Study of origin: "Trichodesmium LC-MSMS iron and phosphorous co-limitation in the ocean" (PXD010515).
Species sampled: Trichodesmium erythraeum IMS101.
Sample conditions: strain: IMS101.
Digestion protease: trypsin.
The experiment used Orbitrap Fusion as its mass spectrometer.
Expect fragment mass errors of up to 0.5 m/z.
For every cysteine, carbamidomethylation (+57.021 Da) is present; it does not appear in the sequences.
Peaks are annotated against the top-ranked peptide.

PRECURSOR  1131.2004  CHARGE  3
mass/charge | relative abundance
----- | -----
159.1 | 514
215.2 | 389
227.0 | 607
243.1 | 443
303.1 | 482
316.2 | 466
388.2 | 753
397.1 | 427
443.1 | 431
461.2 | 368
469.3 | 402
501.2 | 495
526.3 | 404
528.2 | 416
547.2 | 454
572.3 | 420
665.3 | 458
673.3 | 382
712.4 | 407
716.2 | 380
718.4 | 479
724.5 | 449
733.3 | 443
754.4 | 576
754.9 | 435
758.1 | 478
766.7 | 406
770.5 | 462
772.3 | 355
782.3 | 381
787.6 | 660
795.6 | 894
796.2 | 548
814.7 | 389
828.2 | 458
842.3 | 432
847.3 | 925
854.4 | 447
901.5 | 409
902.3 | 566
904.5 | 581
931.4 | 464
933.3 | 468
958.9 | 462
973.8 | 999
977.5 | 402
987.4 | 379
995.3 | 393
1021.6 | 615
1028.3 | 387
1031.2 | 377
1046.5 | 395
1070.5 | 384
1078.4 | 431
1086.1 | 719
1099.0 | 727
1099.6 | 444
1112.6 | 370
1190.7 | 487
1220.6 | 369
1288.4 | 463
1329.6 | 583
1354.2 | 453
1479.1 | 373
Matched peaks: a2 at 215.2 | b2 at 243.1 | y4 at 388.2 | y5 at 501.2 | y6 at 572.3 | y15++ at 782.3 | y16++ at 847.3 | y9 at 901.5 | y18++ at 931.4 | b9 at 987.4 | y19++ at 995.3 | y13 at 1329.6
Matches: {"ELVQSPM[Oxidation]VSHYDEAPEM[Oxidation]SAEDLTEVAIAAVK": "fairly high"}
Modifications: oxidation on M7 and oxidation on M17
Molecular formula: C145H231N35O54S2
Calculated monoisotopic mass: 3390.5847 Da
Intensity explained: 19%
Bond coverage: 11 of 30
From protein: 2,3-bisphosphoglycerate-independent phosphoglycerate mutase (gpmI, Q117D6)
Protein positions: 353-383
Observed mass: 3390.579 Da
Stretches of unproven order: E1-L2, V3-S9, H10-D12, A14-P15, M17-S18, A19-L22, T23-V25, A28-K31